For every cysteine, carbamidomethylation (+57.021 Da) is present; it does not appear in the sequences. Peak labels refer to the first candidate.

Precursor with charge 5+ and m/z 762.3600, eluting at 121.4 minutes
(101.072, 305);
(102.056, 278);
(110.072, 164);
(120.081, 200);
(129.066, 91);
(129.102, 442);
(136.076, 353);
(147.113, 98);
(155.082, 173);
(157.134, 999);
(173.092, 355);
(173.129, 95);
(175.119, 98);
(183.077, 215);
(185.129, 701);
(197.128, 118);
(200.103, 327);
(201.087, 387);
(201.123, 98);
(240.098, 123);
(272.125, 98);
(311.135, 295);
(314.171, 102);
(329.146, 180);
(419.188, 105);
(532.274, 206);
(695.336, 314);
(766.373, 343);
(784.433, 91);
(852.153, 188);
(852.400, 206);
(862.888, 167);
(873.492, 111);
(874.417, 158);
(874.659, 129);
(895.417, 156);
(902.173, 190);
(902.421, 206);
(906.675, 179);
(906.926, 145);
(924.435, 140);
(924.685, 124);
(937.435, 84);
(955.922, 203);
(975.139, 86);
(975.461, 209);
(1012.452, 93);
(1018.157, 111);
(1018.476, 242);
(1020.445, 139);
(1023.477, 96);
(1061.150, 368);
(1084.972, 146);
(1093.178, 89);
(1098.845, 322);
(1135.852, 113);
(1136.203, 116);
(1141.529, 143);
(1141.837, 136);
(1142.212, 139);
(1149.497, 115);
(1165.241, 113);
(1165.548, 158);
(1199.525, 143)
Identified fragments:
- 419.188: y3+
- 532.274: y4+
- 695.336: y5+
- 766.373: y6+
- 895.417: y7+
- 1023.477: y8+
- 862.888: y14++
- 955.922: y16++
- 1020.445: y17++
- 1084.972: y18++
- 1199.525: y20++
- 937.435: y23+++
- 975.139: y24+++
- 1061.150: y26+++
- 1098.845: y27+++
- 1165.548: y29+++
- 185.129: b2+
- 314.171: b3+
- 157.134: a2+
- 173.092: AE-CO internal
- 183.077: AE-H2O internal
- 201.087: AE internal
- 272.125: AEA internal
- 311.135: QEA-H2O internal
- 329.146: QEA internal
- 101.072: Q immonium
- 102.056: E immonium
- 136.076: Y immonium
Candidate sequences:
1. LAEAQ(+0.98)IEELRQKTQEEGEERAESEQEAYLRED (confidence 45%)
2. LAEAQIEELRQ(+0.98)KTQEEGEERAESEQEAYLRED (confidence 30%)
3. LAEAQIEELRQKTQEEGEERAESEQEAYLRED isolated at M+1 (confidence 10%)
4. LAEAQIEELRQKTQ(+0.98)EEGEERAESEQEAYLRED (confidence 10%)
Protein: Diablo IAP-binding mitochondrial protein (DIABLO, Q9NR28)
Protein positions: 208-239
Taxon: Homo sapiens
Precursor neutral mass: 3806.764 Da

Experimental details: Sampled organism(s): Homo sapiens. Experimental condition: material: peripheral blood mononuclear cells; treatment: untreated control; extract: cytoplasmic proteins; method: LC-MS/MS, Q Exactive. Fragmented by HCD.